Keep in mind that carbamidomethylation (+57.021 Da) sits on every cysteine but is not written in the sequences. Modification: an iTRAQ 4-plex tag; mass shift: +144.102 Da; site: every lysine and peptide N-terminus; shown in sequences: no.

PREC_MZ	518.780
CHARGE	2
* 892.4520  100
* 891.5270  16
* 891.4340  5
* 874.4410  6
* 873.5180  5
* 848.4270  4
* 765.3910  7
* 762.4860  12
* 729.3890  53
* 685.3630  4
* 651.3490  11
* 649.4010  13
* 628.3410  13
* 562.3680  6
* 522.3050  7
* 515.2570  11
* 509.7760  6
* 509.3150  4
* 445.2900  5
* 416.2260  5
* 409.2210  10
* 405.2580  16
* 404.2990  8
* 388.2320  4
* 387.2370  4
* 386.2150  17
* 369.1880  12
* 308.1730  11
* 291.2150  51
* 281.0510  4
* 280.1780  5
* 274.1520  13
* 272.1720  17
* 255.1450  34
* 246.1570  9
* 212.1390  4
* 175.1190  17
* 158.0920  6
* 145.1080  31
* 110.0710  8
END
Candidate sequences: {"YTIENPR": "99%"}
Chemical formula: C43[13C]3H73N12[15N]O14; Calculated mass: 1035.5471 Da; Matched intensity: 47%; Bonds covered: 6 of 6; Species: Mus musculus; Observed mass: 1035.545 Da; Residues the ladder does not order: none
Fragment annotation: 145.1080 -> tag ion; 158.0920 -> y1-NH3; 175.1190 -> y1; 255.1450 -> y2-NH3; 272.1720 -> y2; 280.1780 -> a1; 308.1730 -> b1; 369.1880 -> y3-NH3; 386.2150 -> y3; 409.2210 -> b2; 509.7760 -> prec-H2O++; 515.2570 -> y4; 522.3050 -> b3; 628.3410 -> y5; 651.3490 -> b4; 729.3890 -> y6; 765.3910 -> b5

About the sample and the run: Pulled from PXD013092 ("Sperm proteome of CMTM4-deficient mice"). Origin (species): Mus musculus. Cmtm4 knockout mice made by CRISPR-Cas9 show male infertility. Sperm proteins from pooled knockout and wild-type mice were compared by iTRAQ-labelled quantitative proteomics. Conditions of this sample: material: sperm; itraq mix: Cmtm4 knockout and wild type. The sample was digested using trypsin. Acquisition was done on Q Exactive.